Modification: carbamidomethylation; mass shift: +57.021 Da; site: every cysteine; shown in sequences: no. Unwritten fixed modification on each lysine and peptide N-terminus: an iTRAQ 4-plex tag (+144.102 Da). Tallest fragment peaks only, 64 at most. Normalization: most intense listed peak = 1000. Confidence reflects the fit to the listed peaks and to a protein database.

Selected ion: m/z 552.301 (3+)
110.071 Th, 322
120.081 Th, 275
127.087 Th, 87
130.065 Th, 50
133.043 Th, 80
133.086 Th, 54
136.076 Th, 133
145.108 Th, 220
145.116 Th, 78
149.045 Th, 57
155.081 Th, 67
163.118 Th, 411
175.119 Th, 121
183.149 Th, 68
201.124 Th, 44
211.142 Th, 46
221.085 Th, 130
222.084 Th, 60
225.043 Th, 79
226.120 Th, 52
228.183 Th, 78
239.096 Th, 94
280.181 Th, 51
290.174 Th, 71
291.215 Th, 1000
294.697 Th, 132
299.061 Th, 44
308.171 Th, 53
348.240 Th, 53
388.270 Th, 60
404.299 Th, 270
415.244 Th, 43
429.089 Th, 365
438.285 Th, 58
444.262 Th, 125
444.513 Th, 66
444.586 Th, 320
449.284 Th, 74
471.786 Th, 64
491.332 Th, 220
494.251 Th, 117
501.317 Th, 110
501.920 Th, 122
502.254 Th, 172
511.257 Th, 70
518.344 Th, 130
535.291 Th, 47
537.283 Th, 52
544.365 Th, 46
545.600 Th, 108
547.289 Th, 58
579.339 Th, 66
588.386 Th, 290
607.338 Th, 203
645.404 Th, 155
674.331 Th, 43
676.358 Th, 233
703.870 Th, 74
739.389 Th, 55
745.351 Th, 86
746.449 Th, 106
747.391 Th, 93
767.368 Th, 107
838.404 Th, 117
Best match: YWLCAATGPSIK, probability 99%
Chemical formula: C71[13C]6H119N17[15N]2O19S; Calculated mass: 1653.8792 Da; Explained intensity: 37%; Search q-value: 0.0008; Protein match: Small ribosomal subunit protein RACK1 (RACK1, P63244); Position in protein: 246-257; Protein's organism: Homo sapiens; Stretches of unproven order: none
Fragment ions: 133.04 = immonium C(cam), 136.08 = immonium Y, 280.18 = a1, 291.22 = y1, 294.70 = y4²⁺, 308.17 = b1, 404.30 = y2, 491.33 = y3, 494.25 = b2, 579.34 = a3, 588.39 = y4, 607.34 = b3, 645.40 = y5, 746.45 = y6, 767.37 = b4, 838.40 = b5

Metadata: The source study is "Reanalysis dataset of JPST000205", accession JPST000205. The sample analysed here came from Homo sapiens. Sample details: strain: HCT116; material: cells; health: colorectal cancer; itraq mix: metastatic clone (116, 117) vs non-metastatic parent clone (114, 115). The proteins were cleaved with trypsin. Spectra were acquired on LTQ Orbitrap Velos.